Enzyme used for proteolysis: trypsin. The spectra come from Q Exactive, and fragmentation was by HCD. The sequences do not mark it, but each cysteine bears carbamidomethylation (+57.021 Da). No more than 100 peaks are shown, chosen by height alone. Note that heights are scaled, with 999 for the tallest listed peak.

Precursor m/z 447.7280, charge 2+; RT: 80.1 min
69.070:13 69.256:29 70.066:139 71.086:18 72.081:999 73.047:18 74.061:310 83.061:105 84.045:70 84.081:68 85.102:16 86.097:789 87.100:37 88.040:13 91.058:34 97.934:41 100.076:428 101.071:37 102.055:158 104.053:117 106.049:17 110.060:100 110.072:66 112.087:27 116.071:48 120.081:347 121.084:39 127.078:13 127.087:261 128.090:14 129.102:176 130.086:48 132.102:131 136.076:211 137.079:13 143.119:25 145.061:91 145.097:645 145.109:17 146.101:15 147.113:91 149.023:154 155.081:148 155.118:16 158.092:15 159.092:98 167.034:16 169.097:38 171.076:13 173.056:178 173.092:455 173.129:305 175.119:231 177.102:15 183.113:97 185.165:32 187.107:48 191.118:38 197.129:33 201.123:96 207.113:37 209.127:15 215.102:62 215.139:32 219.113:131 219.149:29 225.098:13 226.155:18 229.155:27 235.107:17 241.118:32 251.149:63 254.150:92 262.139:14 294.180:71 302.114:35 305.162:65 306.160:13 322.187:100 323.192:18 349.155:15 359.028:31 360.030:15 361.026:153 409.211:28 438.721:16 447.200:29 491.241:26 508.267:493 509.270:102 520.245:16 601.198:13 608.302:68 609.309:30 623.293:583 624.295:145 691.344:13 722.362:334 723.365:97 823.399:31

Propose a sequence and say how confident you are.
ATVDWFR
Conf.: 0.99

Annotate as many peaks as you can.
72.081 → imm. V
74.061 → imm. T
88.040 → imm. D
112.087 → imm. R-NH3
120.081 → imm. F
121.084 → imm. F iso1
145.097 → a2
146.101 → a2 iso1
155.081 → b2-H2O
158.092 → y1-NH3
159.092 → imm. W
173.092 → b2
173.129 → internal TV-CO
175.119 → y1
183.113 → internal TV-H2O
187.107 → internal VD-CO
201.123 → internal TV
215.102 → internal VD
254.150 → b3-H2O
302.114 → internal DW
305.162 → y2-NH3
322.187 → y2
323.192 → y2 iso1
438.721 → p-H2O²⁺
491.241 → y3-NH3
508.267 → y3
509.270 → y3 iso1
623.293 → y4
624.295 → y4 iso1
722.362 → y5
723.365 → y5 iso1

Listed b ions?
b2.

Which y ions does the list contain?
y1, y2, y3, y4 and y5.

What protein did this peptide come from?
Inorganic pyrophosphatase (NEMVEDRAFT_v1g191879, A7SNY2), residues 186 to 192.

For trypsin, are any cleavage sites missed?
Missed sites: 0.